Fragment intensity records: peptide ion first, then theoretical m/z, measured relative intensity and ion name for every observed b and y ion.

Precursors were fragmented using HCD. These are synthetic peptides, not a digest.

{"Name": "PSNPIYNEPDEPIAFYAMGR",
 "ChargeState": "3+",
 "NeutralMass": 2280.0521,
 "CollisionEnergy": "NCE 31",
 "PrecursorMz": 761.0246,
 "productMz": [175.119,185.092,232.140,299.135,363.181,372.679,396.188,434.218,509.272,513.266,597.281,635.300,672.335,683.827,744.350,786.378,815.387,915.421,928.471,943.443,1025.524,1127.500,1154.566,1256.543,1269.593,1366.646,1466.680,1495.689,1684.785],
 "intensity": [101,108,130,396,130,9,143,287,332,177,491,25,209,36,739,78,999,215,309,4,722,60,58,104,88,110,6,8,1],
 "ion": ["y1","b2","y2","b3","y3","y6^2+","b4","y4","b5","y9^2+","y5","y11^2+","b6","y12^2+","y6","b7","y7","b8","y8","y16^2+","y9","b10","y10","b11","y11","y12","b13","y13","b15"]}

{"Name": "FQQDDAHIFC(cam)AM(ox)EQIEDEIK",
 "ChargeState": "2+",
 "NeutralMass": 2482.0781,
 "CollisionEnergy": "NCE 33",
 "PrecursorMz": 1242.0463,
 "productMz": [276.134,842.343,955.427,1102.495],
 "intensity": [546,999,757,683],
 "ion": ["b2","b7","b8","b9"]}

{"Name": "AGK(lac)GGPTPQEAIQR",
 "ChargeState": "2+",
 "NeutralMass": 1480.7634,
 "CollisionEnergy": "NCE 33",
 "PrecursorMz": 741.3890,
 "productMz": [129.066,175.119,303.178,329.182,386.203,416.262,421.230,443.225,471.754,487.299,520.280,540.278,548.791,616.341,641.325,677.360,705.870,744.400,841.453,942.500,1039.553,1096.575,1153.596],
 "intensity": [47,191,166,450,95,85,149,90,15,135,15,19,17,91,68,31,20,35,999,81,635,401,955],
 "ion": ["b2","y1","y2","b3","b4","y3","y7^2+","b5","y8^2+","y4","y9^2+","b6","y10^2+","y5","b7","y12^2+","y13^2+","y6","y7","y8","y9","y10","y11"]}

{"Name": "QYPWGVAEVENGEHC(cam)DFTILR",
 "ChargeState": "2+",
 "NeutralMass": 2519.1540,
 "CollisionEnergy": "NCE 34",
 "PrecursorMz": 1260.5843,
 "productMz": [175.119,288.203,292.129,389.182,401.287,502.335,649.403,731.351,764.430,895.412,924.461,973.457,1061.520,1115.023,1247.584,1361.627,1490.669,1589.738,1718.780,1789.817,1945.907],
 "intensity": [460,170,170,187,106,212,999,80,132,97,333,96,538,187,322,569,483,371,252,420,203],
 "ion": ["y1","y2","b2","b3","y3","y4","y5","b6","y6","y15^2+","y7","y17^2+","y8","y19^2+","y10","y11","y12","y13","y14","y15","y17"]}

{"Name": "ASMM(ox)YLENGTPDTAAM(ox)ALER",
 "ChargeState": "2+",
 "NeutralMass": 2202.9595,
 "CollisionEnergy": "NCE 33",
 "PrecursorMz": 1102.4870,
 "productMz": [175.119,290.117,437.152,488.283,600.216,635.318,878.440,1090.520,1248.589,1362.632],
 "intensity": [836,301,409,264,193,221,203,999,217,298],
 "ion": ["y1","b3","b4","y4","b5","y5","y8","y10","y12","y13"]}

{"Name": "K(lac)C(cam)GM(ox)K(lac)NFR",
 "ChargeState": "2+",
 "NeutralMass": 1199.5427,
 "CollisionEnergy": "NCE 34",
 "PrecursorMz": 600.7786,
 "productMz": [175.119,322.187,392.195,418.175,420.705,436.230,636.346,783.382,840.403],
 "intensity": [218,177,21,278,9,232,293,88,999],
 "ion": ["y1","y2","y5^2+","b3","y6^2+","y3","y4","y5","y6"]}

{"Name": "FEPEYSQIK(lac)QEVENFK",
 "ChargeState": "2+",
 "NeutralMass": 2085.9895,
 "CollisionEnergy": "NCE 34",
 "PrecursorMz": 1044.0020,
 "productMz": [147.113,277.118,408.224,537.267,636.335,765.378,893.436,1093.552,1206.636,1334.695,1421.727],
 "intensity": [532,328,644,490,434,259,369,999,330,235,374],
 "ion": ["y1","b2","y3","y4","y5","y6","y7","y8","y9","y10","y11"]}

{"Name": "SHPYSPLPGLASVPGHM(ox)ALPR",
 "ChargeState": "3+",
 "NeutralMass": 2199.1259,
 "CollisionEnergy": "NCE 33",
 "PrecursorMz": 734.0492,
 "productMz": [175.119,225.098,272.172,370.697,399.208,447.734,456.293,468.732,525.274,572.246,603.328,709.882,782.383,814.951,894.461,936.457,988.525,993.530,1080.562,1120.579,1151.599,1207.611,1306.679,1321.704,1418.757],
 "intensity": [110,999,116,74,31,474,75,83,81,79,33,259,408,78,841,190,83,65,100,49,106,146,42,41,206],
 "ion": ["y1","b2","y2","y6^2+","y7^2+","y8^2+","y4","b9^2+","b10^2+","b5","y5","y14^2+","b7","y16^2+","y8","b9","y19^2+","y9","y10","b11","y11","b12","b13","y13","y14"]}

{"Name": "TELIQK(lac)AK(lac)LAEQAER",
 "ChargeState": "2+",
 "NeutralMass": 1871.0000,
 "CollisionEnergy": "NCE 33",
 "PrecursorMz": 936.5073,
 "productMz": [175.119,304.162,375.199,503.257,632.300,703.337,816.421,1016.537,1087.574,1287.690,1415.749],
 "intensity": [538,112,142,189,349,585,687,637,999,799,930],
 "ion": ["y1","y2","y3","y4","y5","y6","y7","y8","y9","y10","y11"]}

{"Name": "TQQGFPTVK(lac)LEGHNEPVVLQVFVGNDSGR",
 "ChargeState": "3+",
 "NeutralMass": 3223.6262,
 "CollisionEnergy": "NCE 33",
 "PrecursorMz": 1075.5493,
 "productMz": [175.119,230.114,303.136,319.172,562.262,605.264,851.401,950.469,1078.528,1191.612,1290.680,1332.193],
 "intensity": [218,95,999,90,78,108,155,65,92,105,61,101],
 "ion": ["y1","b2","y6^2+","y3","b5","y6","y8","y9","y10","y11","y12","y24^2+"]}